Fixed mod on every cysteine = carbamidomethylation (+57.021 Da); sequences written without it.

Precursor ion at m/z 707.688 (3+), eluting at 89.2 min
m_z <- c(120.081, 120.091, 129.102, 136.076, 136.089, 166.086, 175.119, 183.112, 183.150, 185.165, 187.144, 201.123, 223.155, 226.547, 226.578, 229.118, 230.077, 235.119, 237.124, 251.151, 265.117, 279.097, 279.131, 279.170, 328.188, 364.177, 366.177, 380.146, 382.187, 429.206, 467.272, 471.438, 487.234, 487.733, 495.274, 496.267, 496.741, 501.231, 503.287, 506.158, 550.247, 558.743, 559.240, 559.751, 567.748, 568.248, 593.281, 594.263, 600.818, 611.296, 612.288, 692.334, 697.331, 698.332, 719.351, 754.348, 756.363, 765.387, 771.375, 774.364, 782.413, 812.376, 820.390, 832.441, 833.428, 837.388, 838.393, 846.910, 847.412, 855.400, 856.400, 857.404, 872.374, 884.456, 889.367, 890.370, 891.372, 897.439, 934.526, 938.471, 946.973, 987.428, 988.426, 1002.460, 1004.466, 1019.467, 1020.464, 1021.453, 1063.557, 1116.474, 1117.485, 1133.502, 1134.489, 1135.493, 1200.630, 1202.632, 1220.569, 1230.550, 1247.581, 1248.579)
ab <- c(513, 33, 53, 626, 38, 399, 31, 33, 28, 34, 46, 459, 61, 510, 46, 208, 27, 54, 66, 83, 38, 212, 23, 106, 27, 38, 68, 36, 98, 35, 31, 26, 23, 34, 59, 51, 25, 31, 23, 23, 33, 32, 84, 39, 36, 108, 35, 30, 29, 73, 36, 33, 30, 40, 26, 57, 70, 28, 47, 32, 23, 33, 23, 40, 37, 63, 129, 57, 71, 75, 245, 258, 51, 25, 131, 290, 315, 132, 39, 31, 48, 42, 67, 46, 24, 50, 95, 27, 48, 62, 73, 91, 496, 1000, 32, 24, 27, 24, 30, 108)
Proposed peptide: DLVTYEEAHEFIERLEK
How sure: more likely than not
Not ruled out: -
Peak assignments:
imm. Y	136.076
imm. F	120.081
a2	201.123
b2	229.118
y14 2+	897.439
y13-NH3 2+	838.393
y13 2+ iso1	847.412
y13 2+	846.910
y1-H2O	129.102
y8	1063.557
y15 2+	946.973
y7	934.526
y9	1200.630
y15-NH3 2+	938.471
b10 2+	594.263
y9 2+	600.818
y12 2+	765.387
b3	328.188

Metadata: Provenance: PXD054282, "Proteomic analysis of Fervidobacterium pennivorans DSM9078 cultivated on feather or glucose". Origin (species): Fervidobacterium pennivorans DSM 9078. Sample conditions: strain: DSM 9078; genome: CP003260. Digestion enzyme: trypsin. Acquisition instrument: Orbitrap Exploris 480.